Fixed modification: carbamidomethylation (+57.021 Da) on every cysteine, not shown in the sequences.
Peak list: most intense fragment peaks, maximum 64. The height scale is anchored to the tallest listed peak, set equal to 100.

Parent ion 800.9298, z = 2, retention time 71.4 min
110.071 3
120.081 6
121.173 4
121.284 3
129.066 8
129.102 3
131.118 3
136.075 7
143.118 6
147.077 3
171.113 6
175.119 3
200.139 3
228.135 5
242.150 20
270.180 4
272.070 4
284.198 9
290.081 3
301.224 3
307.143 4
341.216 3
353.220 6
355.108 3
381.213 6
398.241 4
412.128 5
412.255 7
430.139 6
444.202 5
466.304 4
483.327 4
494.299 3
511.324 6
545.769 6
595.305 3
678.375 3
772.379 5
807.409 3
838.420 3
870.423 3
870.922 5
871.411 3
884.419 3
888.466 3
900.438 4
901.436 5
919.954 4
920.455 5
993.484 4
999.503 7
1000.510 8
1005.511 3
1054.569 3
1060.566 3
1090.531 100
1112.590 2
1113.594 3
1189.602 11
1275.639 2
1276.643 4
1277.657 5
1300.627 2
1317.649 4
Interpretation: GILQVPGEEWAVFR, 99%
Modifications: none; Precursor error: +2.6 ppm; Backbone bonds with an ion: 8 of 13; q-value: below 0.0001; Measured neutral mass: 1599.845 Da
Interpreted peaks: 120.08 [F immonium], 143.12 [a2], 171.11 [b2], 175.12 [y1], 200.14 [int. QV-28], 228.14 [int. QV], 242.15 [int. LQ], 284.20 [b3], 341.22 [int. LQV], 412.26 [b4], 483.33 [a5], 494.30 [b5-17], 511.32 [b5], 545.77 [y9^2+], 595.31 [y10^2+], 678.38 [y5], 807.41 [y6], 993.48 [y8], 1090.53 [y9], 1189.60 [y10], 1300.63 [y11-17], 1317.65 [y11]
Looks chimeric with: ECTGLVDSLM[+15.9949]YIVQSQIHCK, charge 3, m/z 799.71; its peaks: 290.08 [b2], 307.14 [y2], 444.20 [y3], 772.38 [y6], 900.44 [y7], 999.50 [y8], 1112.59 [y9]

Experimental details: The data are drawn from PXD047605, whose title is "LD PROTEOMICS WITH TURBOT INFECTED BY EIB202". The origin of the sample is Scophthalmus maximus. Conditions of this sample: material: liver lipid droplets; time: 48 hours post-injection; treatment: PBS injection (control). The peptides result from digestion with trypsin. Spectra from Q Exactive HF, fragmentation method HCD.